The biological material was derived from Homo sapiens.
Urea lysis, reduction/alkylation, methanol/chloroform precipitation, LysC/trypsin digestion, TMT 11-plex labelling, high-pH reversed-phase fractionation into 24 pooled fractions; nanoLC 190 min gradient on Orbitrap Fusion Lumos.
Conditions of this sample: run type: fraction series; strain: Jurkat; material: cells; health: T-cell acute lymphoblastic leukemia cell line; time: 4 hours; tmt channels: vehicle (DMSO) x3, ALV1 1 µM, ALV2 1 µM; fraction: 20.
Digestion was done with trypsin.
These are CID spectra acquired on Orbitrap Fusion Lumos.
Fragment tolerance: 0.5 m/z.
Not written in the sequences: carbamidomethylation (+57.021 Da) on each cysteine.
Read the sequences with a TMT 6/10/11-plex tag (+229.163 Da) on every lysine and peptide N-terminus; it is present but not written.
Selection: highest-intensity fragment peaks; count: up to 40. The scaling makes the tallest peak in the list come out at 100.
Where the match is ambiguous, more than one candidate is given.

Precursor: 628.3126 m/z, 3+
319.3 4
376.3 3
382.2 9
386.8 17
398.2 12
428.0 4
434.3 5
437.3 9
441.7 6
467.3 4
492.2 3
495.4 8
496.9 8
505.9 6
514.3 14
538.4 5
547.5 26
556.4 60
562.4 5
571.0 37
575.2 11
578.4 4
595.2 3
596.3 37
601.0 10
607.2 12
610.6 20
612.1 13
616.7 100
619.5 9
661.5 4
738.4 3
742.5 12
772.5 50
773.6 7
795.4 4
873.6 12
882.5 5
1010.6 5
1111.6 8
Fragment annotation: 319.3 is y3 | 434.3 is y4 | 562.4 is y5 | 772.5 is y7 | 386.8 is y7²⁺ | 873.6 is y8 | 437.3 is y8²⁺ | 575.2 is b3 | 738.4 is b4 | 795.4 is b5 | 398.2 is b5²⁺ | 882.5 is b6 | 1010.6 is b7 | 505.9 is b7²⁺ | 1111.6 is b8 | 556.4 is b8²⁺ | 661.5 is b10²⁺ | 496.9 is b7-H2O²⁺ | 547.5 is a3 or b8-H2O²⁺ | 773.6 is y7 13C
Proposed peptide: TPM(+15.99)YGSQTPLQDGSR - 99%
Mods: oxidation on M3; Formula: C76[13C]4H128N21[15N]O28S; Bonds covered: 9 of 14; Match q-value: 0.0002; Protein: Transcription elongation factor SPT5 (SUPT5H, O00267); Taxon: Homo sapiens; Measured neutral mass: 1881.916 Da; Residues the ladder does not order: T1-M3, P9-L10, G13-R15